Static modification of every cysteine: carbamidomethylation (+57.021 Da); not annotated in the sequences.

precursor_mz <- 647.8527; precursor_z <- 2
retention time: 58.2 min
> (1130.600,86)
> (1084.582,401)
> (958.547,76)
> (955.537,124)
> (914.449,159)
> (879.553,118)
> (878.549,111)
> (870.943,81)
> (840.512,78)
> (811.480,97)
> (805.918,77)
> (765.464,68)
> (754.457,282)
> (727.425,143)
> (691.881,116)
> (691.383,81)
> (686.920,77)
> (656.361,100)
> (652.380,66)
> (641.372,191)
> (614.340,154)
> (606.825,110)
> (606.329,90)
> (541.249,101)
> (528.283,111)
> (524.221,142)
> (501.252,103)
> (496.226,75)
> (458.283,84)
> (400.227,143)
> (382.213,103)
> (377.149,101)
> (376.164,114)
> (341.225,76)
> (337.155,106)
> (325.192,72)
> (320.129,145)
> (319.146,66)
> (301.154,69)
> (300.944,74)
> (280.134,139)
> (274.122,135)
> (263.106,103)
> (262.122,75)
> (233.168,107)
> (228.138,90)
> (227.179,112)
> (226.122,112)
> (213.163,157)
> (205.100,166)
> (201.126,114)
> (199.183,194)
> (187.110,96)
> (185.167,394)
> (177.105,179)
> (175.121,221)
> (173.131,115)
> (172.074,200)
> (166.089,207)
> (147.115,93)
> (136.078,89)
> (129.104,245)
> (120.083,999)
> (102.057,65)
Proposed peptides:
1) GDKVQLIGFGNF (prob. 99%)
Mods: none; Theoretical neutral mass: 1293.6717 Da; Precursor mass error: +14.7 ppm; Share of listed intensity explained: 37%; Bond coverage: 9 of 11; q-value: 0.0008; Protein: HU family DNA-binding protein (hbs, A0A1D2JWY2); Cleavage: one end was not made by the enzyme
Matched peaks:
ion	m/z
imm F	120.083
y1	166.089
y2-H2O	262.122
y2-NH3	263.106
y2	280.134
b3	301.154
y3-H2O	319.146
y3-NH3	320.129
y3	337.155
int(VQL)	341.225
int(GFGN)	376.164
b4-H2O	382.213
b4	400.227
y5-NH3	524.221
b5	528.283
y5	541.249
b6	641.372
b7	754.457
b8	811.480
b9	958.547

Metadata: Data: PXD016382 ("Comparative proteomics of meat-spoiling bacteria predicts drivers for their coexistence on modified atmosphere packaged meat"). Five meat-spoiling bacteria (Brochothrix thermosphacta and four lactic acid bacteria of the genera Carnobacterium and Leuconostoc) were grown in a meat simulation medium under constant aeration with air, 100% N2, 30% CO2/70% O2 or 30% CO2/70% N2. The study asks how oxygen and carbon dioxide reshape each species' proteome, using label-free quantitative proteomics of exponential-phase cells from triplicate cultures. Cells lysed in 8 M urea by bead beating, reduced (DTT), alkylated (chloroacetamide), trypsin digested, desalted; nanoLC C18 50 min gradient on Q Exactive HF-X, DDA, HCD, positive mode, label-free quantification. The sample: material: bacterial cells; medium: meat simulation medium; time: exponential growth phase. Digestion of the proteins employed trypsin. Instrument and fragmentation method: Q Exactive HF-X, HCD.